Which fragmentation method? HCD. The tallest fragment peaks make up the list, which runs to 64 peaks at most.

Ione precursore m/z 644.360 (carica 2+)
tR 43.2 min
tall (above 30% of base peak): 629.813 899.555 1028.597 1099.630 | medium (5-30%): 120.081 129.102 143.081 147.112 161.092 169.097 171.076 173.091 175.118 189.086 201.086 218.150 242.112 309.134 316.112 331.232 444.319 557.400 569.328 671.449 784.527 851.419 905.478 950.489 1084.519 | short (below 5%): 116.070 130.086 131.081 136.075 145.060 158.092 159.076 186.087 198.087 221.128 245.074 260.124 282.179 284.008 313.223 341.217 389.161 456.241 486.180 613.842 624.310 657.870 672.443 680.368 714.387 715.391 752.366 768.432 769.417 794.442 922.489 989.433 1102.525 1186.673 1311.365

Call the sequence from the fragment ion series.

For precursor m/z 644.360 and charge 2+: neutral mass 1286.705 Da.

y series from the C-terminal end, starting value H2O + H+ (19.018):
y1 147.112: +128.094 = K
y2 218.150: +71.038 = A
y3 331.232: +113.082 = L/I
y4 444.319: +113.087 = L/I
y5 557.400: +113.081 = L/I
y6 671.449: +114.049 = N
y7 784.527: +113.078 = L/I
y8 899.555: +115.028 = D
y9 1028.597: +129.042 = E
y10 1099.630: +71.033 = A
y11 1186.673: +87.043 = S
Intact peptide (MH+) less the final y ion: 101.04 = T

The b series is read from the N-terminus and starts from a proton (1.007):
b2 189.086: +188.079 = possibly G + M, or S + T (order not shown)
b3 260.124: +71.038 = A
b4 389.161: +129.037 = E

The assignment is TSAEDLNLLIAK, and calculation gives its mass as 1286.708 Da. The masses do not tell L from I, so that choice is not read from the ladders.

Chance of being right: 99%
Assignments: {"y8": 899.555, "y10": 1099.630, "y9": 1028.597, "b2-H2O": 171.076, "a2": 161.092, "b3-H2O": 242.112, "y6": 671.449, "b2": 189.086, "y2": 218.150, "y7": 784.527, "y3": 331.232, "y4": 444.319, "y1": 147.112, "y1-H2O": 129.102, "internal AE-CO": 173.091, "internal AE": 201.086, "internal AED": 316.112, "y5": 557.400, "internal SA": 159.076, "internal LNL": 341.217, "b3": 260.124, "b5-H2O": 486.180, "internal SA-CO": 131.081, "y1-NH3": 130.086, "internal DLNL": 456.241, "y11": 1186.673, "b4": 389.161, "internal ED": 245.074, "y3-H2O": 313.223}